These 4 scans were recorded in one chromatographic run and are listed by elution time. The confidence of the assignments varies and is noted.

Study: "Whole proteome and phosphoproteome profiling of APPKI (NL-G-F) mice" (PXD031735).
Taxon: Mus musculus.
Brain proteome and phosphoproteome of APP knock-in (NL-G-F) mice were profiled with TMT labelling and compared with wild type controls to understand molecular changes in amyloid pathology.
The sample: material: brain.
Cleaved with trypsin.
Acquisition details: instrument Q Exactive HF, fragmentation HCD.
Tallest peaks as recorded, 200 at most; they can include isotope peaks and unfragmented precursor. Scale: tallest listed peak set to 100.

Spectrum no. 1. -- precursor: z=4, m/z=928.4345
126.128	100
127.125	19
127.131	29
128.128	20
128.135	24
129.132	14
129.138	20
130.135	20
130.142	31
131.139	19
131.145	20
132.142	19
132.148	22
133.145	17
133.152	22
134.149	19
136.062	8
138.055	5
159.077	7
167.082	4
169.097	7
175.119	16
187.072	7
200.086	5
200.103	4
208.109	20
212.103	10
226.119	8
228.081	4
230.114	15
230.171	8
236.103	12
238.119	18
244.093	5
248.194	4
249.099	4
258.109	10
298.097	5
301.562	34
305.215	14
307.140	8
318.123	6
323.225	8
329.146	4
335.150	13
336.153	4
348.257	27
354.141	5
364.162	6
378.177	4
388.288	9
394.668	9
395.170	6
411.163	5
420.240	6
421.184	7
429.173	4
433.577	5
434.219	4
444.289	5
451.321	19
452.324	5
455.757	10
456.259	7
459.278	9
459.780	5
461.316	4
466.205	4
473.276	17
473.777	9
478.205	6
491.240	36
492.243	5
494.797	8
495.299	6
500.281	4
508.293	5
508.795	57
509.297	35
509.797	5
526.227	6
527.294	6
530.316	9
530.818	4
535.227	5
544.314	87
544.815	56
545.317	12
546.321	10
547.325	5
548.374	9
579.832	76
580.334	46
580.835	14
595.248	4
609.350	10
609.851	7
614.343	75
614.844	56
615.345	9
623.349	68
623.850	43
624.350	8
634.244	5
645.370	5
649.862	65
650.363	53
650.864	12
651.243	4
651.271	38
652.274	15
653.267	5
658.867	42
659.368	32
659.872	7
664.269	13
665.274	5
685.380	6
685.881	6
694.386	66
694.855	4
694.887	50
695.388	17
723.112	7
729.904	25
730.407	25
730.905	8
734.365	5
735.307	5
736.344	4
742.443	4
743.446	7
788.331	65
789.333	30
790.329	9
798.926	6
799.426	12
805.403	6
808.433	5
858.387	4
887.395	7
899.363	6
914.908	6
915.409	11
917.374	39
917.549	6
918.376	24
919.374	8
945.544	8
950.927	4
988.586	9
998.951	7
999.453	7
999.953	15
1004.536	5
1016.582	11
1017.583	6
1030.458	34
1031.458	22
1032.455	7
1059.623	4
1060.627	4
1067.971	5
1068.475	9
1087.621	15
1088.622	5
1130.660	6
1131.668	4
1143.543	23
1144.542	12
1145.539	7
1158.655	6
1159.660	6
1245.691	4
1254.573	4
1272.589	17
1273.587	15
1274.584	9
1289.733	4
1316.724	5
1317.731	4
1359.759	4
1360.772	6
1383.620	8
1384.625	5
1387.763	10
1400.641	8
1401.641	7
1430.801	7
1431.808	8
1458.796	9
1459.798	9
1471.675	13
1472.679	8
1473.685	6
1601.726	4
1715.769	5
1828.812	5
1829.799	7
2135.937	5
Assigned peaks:
| m/z | ion |
|---|---|
| 175.119 | y1 |
| 461.316 | b1 |
| 945.544 | b7 |
| 473.276 | b7^2 |
| 1016.582 | b8 |
| 508.795 | b8^2 |
| 1087.621 | b9 |
| 544.314 | b9^2 |
| 1158.655 | b10 |
| 579.832 | b10^2 |
| 1245.691 | b11 |
| 623.349 | b11^2 |
| 1316.724 | b12 |
| 658.867 | b12^2 |
| 1387.763 | b13 |
| 694.386 | b13^2 |
| 1458.796 | b14 |
| 729.904 | b14^2 |
| 318.123 | y2-H2O |
| 500.281 | b8-NH3^2 |
| 614.343 | b11-H2O^2 |
| 649.862 | b12-H2O^2 |
| 685.380 | b13-H2O^2 |
| 1601.726 | b31-NH3^2 |
| 917.549 | a7 |
| 988.586 | a8 |
| 1059.623 | a9 |
| 1130.660 | a10 |
| 1430.801 | a14 |
| 159.077 | internal AS |
| 169.097 | internal PA |
| 187.072 | internal GE |
| 200.103 | internal AQ |
| 212.103 | internal AAS-H2O |
| 226.119 | internal PAG |
| 230.114 | internal AAS |
| 244.093 | internal GGE |
| 258.109 | internal QE |
| 329.146 | internal EAQ |
| 305.215 | tag ion |
| 126.128 | tag reporter |
| 127.125 | tag reporter |
| 127.131 | tag reporter |
| 128.128 | tag reporter |
| 128.135 | tag reporter |
| 129.132 | tag reporter |
| 129.138 | tag reporter |
| 130.135 | tag reporter |
| 130.142 | tag reporter |
| 131.139 | tag reporter |
| 131.145 | tag reporter |
| 132.142 | tag reporter |
| 132.148 | tag reporter |
| 133.145 | tag reporter |
| 133.152 | tag reporter |
| 134.149 | tag reporter |
| 473.777 | b7^2 M+1 |
| 509.297 | b8^2 M+1 |
| 509.797 | b8^2 M+2 |
| 544.815 | b9^2 M+1 |
| 545.317 | b9^2 M+2 |
| 580.334 | b10^2 M+1 |
| 580.835 | b10^2 M+2 |
| 614.844 | b11-H2O^2 M+1 |
| 615.345 | b11-H2O^2 M+2 |
| 623.850 | b11^2 M+1 |
| 624.350 | b11^2 M+2 |
| 650.363 | b12-H2O^2 M+1 |
| 650.864 | b12-H2O^2 M+2 |
| 659.368 | b12^2 M+1 |
| 659.872 | b12^2 M+2 |
| 685.881 | b13-H2O^2 M+1 |
| 694.887 | b13^2 M+1 |
| 695.388 | b13^2 M+2 |
| 730.407 | b14^2 M+1 |
| 730.905 | b14^2 M+2 |
| 1017.583 | b8 M+1 |
| 1060.627 | a9 M+1 |
| 1088.622 | b9 M+1 |
| 1131.668 | a10 M+1 |
| 1159.660 | b10 M+1 |
| 1317.731 | b12 M+1 |
| 1431.808 | a14 M+1 |
| 1459.798 | b14 M+1 |
Ranking:
- [+304.2071]-RPAASSAAAASAAASS[+79.9663]PAGGGGEAQELLEHC[+58.0055]GVC[+58.0055]R | 80%
- [+304.2071]-RPAASSAAAASAAAS[+79.9663]SPAGGGGEAQELLEHC[+58.0055]GVC[+58.0055]R | 10%

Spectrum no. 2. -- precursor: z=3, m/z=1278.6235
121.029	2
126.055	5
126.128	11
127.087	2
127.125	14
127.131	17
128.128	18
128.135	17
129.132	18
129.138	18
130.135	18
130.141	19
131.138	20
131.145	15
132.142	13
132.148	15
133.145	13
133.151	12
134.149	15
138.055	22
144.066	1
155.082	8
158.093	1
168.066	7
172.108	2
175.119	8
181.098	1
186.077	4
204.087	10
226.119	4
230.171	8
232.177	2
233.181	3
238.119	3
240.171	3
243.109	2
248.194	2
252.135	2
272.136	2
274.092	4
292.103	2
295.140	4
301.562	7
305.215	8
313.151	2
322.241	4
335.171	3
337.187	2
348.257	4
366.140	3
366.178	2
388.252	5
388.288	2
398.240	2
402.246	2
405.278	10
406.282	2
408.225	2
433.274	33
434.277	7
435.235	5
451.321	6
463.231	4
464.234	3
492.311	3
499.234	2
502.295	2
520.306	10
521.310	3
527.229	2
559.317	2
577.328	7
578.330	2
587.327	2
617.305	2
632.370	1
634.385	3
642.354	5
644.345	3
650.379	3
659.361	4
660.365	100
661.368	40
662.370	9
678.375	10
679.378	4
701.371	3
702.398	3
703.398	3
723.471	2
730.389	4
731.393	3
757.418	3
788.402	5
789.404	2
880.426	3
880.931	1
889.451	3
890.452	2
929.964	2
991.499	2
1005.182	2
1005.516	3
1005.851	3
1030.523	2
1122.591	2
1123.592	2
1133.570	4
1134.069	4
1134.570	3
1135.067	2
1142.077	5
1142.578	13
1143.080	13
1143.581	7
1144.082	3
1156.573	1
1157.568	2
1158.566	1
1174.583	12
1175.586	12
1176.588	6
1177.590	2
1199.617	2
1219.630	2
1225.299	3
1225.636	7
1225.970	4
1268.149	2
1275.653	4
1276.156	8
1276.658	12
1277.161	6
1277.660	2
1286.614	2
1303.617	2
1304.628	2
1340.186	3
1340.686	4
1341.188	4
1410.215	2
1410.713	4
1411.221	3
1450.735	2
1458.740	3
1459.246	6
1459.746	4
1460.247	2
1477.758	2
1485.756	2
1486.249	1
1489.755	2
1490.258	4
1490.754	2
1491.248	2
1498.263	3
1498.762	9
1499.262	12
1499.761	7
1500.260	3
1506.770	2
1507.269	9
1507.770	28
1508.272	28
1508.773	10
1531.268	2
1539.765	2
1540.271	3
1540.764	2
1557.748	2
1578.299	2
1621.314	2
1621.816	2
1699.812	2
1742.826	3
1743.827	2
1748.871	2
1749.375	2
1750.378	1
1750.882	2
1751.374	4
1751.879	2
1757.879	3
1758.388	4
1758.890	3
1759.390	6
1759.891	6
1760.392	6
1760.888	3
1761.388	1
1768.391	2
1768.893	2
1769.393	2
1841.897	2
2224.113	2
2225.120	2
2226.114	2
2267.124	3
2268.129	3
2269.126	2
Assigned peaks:
| m/z | ion |
|---|---|
| 175.119 | y1 |
| 402.246 | y3 |
| 587.327 | y5 |
| 644.345 | y6 |
| 701.371 | y7 |
| 788.402 | y8 |
| 889.451 | y9 |
| 1174.583 | y12 |
| 1303.617 | y13 |
| 1142.077 | y25^2 |
| 1275.653 | y28^2 |
| 433.274 | b1 |
| 520.306 | b2 |
| 577.328 | b3 |
| 158.093 | y1-NH3 |
| 272.136 | y2-NH3 |
| 1156.573 | y12-H2O |
| 1133.570 | y25-NH3^2 |
| 502.295 | b2-H2O |
| 559.317 | b3-H2O |
| 660.365 | b4-H3PO4 |
| 757.418 | b5-H3PO4 |
| 405.278 | a1 |
| 492.311 | a2 |
| 127.087 | internal PG-CO |
| 155.082 | internal PG |
| 226.119 | internal GAP |
| 243.109 | internal GGQ |
| 252.135 | internal PPG |
| 313.151 | internal PGAS |
| 527.229 | internal PPGM[+15.9949]GA |
| 305.215 | tag ion |
| 126.128 | tag reporter |
| 127.125 | tag reporter |
| 127.131 | tag reporter |
| 128.128 | tag reporter |
| 128.135 | tag reporter |
| 129.132 | tag reporter |
| 129.138 | tag reporter |
| 130.135 | tag reporter |
| 130.141 | tag reporter |
| 131.138 | tag reporter |
| 131.145 | tag reporter |
| 132.142 | tag reporter |
| 132.148 | tag reporter |
| 133.145 | tag reporter |
| 133.151 | tag reporter |
| 134.149 | tag reporter |
| 406.282 | a1 M+1 |
| 434.277 | b1 M+1 |
| 521.310 | b2 M+1 |
| 578.330 | b3 M+1 |
| 661.368 | b4-H3PO4 M+1 |
| 662.370 | b4-H3PO4 M+2 |
| 789.404 | y8 M+1 |
| 890.452 | y9 M+1 |
| 1134.069 | y25-NH3^2 M+1 |
| 1134.570 | y25-NH3^2 M+2 |
| 1135.067 | y25-NH3^2 M+3 |
| 1157.568 | y12-H2O M+1 |
| 1158.566 | y12-H2O M+2 |
| 1175.586 | y12 M+1 |
| 1176.588 | y12 M+2 |
| 1177.590 | y12 M+3 |
| 1276.156 | y28^2 M+1 |
| 1276.658 | y28^2 M+2 |
| 1277.161 | y28^2 M+3 |
| 1304.628 | y13 M+1 |
Ranking:
- [+304.2071]-QSGT[+79.9663]PPGM[+15.9949]GAPGIPGASIVGGAGGREPSTTSGGGQLNR | 80%
- [+304.2071]-QSGTPPGM[+15.9949]GAPGIPGAS[+79.9663]IVGGAGGREPSTTSGGGQLNR | 10%

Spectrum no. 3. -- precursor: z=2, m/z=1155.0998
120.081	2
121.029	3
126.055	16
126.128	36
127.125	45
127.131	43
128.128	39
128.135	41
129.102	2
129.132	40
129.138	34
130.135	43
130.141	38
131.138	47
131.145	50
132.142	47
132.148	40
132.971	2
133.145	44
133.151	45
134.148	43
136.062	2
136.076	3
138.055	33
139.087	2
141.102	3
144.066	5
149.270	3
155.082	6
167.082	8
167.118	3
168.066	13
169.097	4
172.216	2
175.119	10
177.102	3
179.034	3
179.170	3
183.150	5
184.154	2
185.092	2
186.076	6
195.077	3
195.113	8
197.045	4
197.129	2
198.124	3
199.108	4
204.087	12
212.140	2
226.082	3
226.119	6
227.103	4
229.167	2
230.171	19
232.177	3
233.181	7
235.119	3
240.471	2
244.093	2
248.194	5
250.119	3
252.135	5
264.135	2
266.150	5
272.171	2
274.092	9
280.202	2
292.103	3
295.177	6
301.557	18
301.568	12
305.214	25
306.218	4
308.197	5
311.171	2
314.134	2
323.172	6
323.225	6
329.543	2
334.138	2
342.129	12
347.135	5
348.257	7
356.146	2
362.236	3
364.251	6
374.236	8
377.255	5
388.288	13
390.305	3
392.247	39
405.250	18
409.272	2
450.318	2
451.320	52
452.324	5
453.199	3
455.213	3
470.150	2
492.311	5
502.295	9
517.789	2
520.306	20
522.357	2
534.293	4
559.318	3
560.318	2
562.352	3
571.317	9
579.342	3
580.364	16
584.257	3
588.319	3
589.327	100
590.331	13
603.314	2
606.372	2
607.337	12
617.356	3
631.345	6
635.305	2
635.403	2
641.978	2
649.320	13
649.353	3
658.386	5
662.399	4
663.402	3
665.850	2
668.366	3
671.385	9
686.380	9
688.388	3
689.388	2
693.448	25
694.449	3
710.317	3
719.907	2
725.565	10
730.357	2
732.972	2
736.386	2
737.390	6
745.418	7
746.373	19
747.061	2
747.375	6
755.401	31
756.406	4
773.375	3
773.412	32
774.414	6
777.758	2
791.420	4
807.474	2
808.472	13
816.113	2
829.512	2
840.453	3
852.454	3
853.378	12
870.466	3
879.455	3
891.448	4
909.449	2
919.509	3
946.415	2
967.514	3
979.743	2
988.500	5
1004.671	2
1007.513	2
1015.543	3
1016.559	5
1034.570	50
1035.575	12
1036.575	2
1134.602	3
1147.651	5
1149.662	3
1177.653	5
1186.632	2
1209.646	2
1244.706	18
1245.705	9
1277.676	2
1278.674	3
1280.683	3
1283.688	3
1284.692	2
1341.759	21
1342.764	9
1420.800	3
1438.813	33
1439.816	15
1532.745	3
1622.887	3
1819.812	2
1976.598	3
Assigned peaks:
| m/z | ion |
|---|---|
| 451.320 | y1 |
| 580.364 | y2 |
| 693.448 | y3 |
| 808.472 | y4 |
| 1034.570 | y6 |
| 1147.651 | y7 |
| 1244.706 | y8 |
| 1341.759 | y9 |
| 671.385 | y9^2 |
| 1438.813 | y10 |
| 719.907 | y10^2 |
| 1622.887 | y12 |
| 392.247 | b1 |
| 520.306 | b2 |
| 562.352 | y2-H2O |
| 919.509 | y5-H2O |
| 1016.559 | y6-H2O |
| 1420.800 | y10-H2O |
| 502.295 | b2-H2O |
| 589.327 | b3-H3PO4 |
| 686.380 | b4-H3PO4 |
| 773.412 | b5-H3PO4 |
| 853.378 | b5-H2O |
| 870.466 | b6-H3PO4 |
| 967.514 | b7-H3PO4 |
| 1177.653 | b9-H3PO4 |
| 364.251 | a1 |
| 492.311 | a2 |
| 167.082 | internal PS-H2O |
| 167.118 | internal PP-CO |
| 185.092 | internal PS |
| 195.113 | internal PP |
| 199.108 | internal PE-CO |
| 227.103 | internal PE |
| 308.197 | internal PPL |
| 342.129 | internal PED |
| 405.250 | internal PPPL |
| 455.213 | internal LPED |
| 534.293 | internal PPLPE |
| 584.257 | internal PEDLE |
| 631.345 | internal PPPLPE |
| 649.320 | internal PPLPED |
| 305.214 | tag ion |
| 126.128 | tag reporter |
| 127.125 | tag reporter |
| 127.131 | tag reporter |
| 128.128 | tag reporter |
| 128.135 | tag reporter |
| 129.132 | tag reporter |
| 129.138 | tag reporter |
| 130.135 | tag reporter |
| 130.141 | tag reporter |
| 131.138 | tag reporter |
| 131.145 | tag reporter |
| 132.142 | tag reporter |
| 132.148 | tag reporter |
| 133.145 | tag reporter |
| 133.151 | tag reporter |
| 134.148 | tag reporter |
| 306.218 | tag ion M+1 |
| 452.324 | y1 M+1 |
| 590.331 | b3-H3PO4 M+1 |
| 694.449 | y3 M+1 |
| 774.414 | b5-H3PO4 M+1 |
| 1035.575 | y6 M+1 |
| 1036.575 | y6 M+2 |
| 1245.705 | y8 M+1 |
| 1342.764 | y9 M+1 |
| 1439.816 | y10 M+1 |
Ranking:
- [+304.2071]-SQS[+79.9663]PSPPPLPEDLEK[+304.2071] | 98%

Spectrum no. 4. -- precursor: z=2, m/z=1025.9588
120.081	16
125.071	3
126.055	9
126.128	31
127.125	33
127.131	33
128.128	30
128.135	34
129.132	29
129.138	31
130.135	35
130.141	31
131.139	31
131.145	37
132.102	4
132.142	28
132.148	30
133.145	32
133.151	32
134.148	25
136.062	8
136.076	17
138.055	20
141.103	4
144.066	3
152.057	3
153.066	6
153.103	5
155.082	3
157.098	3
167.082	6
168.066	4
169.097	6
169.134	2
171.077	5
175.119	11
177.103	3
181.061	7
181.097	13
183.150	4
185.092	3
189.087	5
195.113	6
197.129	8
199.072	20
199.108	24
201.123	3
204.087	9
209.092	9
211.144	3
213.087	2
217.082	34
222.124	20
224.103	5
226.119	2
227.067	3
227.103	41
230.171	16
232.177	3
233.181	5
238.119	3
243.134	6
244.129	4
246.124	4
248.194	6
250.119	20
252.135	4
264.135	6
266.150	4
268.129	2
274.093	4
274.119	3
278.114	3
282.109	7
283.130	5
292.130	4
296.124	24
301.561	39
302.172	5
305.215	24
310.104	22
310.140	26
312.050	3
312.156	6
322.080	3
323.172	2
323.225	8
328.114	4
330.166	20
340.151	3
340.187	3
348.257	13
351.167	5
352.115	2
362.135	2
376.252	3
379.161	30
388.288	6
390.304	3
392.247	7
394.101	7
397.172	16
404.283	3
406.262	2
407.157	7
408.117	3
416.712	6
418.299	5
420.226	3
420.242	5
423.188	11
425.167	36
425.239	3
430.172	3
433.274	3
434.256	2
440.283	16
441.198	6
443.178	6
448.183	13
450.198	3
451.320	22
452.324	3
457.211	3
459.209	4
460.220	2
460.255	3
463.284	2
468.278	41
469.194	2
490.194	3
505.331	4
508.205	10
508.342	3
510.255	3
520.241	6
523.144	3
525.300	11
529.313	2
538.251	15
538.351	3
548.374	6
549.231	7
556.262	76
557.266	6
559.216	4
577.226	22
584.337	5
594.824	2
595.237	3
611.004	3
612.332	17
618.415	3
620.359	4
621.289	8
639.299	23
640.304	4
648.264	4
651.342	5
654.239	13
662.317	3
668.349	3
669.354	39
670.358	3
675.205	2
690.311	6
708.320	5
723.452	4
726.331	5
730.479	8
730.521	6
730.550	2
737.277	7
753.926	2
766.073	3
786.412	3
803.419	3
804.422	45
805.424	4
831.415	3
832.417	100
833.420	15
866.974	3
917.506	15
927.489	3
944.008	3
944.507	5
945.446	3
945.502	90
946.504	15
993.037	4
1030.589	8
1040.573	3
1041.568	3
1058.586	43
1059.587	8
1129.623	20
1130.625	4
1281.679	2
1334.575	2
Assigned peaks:
| m/z | ion |
|---|---|
| 654.239 | y5 |
| 468.278 | b1 |
| 525.300 | b2 |
| 612.332 | b3 |
| 669.354 | b4 |
| 832.417 | b5 |
| 945.502 | b6 |
| 1058.586 | b7 |
| 1129.623 | b8 |
| 243.134 | y2-H2O |
| 330.166 | y3-H3PO4 |
| 459.209 | y4-H3PO4 |
| 556.262 | y5-H3PO4 |
| 737.277 | y6-H3PO4 |
| 651.342 | b4-H2O |
| 927.489 | b6-H2O |
| 1040.573 | b7-H2O |
| 440.283 | a1 |
| 584.337 | a3 |
| 804.422 | a5 |
| 917.506 | a6 |
| 1030.589 | a7 |
| 394.101 | internal PES[+79.9663] |
| 408.117 | internal T[+79.9663]PE |
| 523.144 | internal PES[+79.9663]E |
| 136.076 | Imm-Y |
| 305.215 | tag ion |
| 126.128 | tag reporter |
| 127.125 | tag reporter |
| 127.131 | tag reporter |
| 128.128 | tag reporter |
| 128.135 | tag reporter |
| 129.132 | tag reporter |
| 129.138 | tag reporter |
| 130.135 | tag reporter |
| 130.141 | tag reporter |
| 131.139 | tag reporter |
| 131.145 | tag reporter |
| 132.142 | tag reporter |
| 132.148 | tag reporter |
| 133.145 | tag reporter |
| 133.151 | tag reporter |
| 134.148 | tag reporter |
| 557.266 | y5-H3PO4 M+1 |
| 670.358 | b4 M+1 |
| 805.424 | a5 M+1 |
| 833.420 | b5 M+1 |
| 946.504 | b6 M+1 |
| 1041.568 | b7-H2O M+1 |
| 1059.587 | b7 M+1 |
| 1130.625 | b8 M+1 |
Ranking:
- [+304.2071]-YGSGYLLAST[+79.9663]PES[+79.9663]EL | 90%
- [+304.2071]-YGSGYLLAS[+79.9663]TPES[+79.9663]EL | 10%